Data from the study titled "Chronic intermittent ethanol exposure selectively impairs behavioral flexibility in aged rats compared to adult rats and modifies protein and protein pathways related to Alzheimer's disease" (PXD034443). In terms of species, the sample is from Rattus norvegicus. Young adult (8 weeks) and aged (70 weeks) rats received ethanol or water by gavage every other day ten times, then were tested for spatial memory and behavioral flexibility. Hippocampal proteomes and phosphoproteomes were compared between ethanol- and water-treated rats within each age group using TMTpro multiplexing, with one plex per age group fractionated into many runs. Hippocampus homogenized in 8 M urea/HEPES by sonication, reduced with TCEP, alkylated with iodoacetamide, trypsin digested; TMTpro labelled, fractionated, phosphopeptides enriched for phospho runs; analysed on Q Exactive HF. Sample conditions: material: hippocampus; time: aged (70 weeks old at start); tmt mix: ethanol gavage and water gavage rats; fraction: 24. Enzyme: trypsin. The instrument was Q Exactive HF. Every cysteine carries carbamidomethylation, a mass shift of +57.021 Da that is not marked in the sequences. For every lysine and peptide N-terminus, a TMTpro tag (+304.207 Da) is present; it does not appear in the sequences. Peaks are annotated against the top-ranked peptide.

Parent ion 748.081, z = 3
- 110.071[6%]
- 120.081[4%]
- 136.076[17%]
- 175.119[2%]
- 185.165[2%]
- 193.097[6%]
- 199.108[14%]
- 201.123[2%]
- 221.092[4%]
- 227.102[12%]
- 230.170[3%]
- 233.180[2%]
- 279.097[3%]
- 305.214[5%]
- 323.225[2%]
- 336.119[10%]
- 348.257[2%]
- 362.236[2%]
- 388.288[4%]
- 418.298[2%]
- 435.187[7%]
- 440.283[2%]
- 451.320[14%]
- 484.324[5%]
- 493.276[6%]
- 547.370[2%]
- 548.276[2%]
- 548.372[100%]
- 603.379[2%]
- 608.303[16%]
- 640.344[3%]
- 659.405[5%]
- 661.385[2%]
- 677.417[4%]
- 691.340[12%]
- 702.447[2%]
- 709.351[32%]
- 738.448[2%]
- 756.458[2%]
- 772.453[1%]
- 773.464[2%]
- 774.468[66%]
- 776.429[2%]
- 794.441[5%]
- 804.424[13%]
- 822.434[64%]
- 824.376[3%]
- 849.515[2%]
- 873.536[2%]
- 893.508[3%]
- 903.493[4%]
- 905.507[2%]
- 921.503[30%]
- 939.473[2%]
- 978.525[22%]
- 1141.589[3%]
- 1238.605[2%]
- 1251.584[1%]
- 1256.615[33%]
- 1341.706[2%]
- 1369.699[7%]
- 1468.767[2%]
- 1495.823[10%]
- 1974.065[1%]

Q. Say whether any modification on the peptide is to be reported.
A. No reportable modification.

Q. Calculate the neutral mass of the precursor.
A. 2241.221 Da. Working: subtract the proton mass 1.00728 from the m/z, then multiply by 3.

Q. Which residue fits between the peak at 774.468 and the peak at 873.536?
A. For a gap of 99.068, the match is valine (V), with residue mass 99.068.

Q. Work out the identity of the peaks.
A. 136.08 = Y immonium, 193.10 = GY-CO internal, 199.11 = PE-CO internal, 221.09 = GY internal, 227.10 = PE internal, 279.10 = YD internal, 305.21 = tag ion, 336.12 = GYD internal, 362.24 = b1, 435.19 = VGYD internal, 451.32 = y1, 493.28 = b2, 548.37 = y2, 608.30 = b3, 659.41 = y3-H2O, 677.42 = y3, 691.34 = b4-H2O, 709.35 = b4, 756.46 = y4-H2O, 774.47 = y4, 794.44 = a5, 804.42 = b5-H2O, 822.43 = b5, 873.54 = y5, 893.51 = a6, 903.49 = b6-H2O, 921.50 = b6, 978.53 = b7, 1141.59 = b8, 1238.61 = b9-H2O, 1256.62 = b9, 1341.71 = a10, 1369.70 = b10, 1468.77 = b11

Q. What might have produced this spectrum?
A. GMDTLVGYDLVPEPK
Est. probability: 0.99

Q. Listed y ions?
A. y1, y2, y3, y4 and y5.

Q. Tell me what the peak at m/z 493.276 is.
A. The m/z 493.276 peak is b2, meaning the first 2 residues (GM), charge 1+.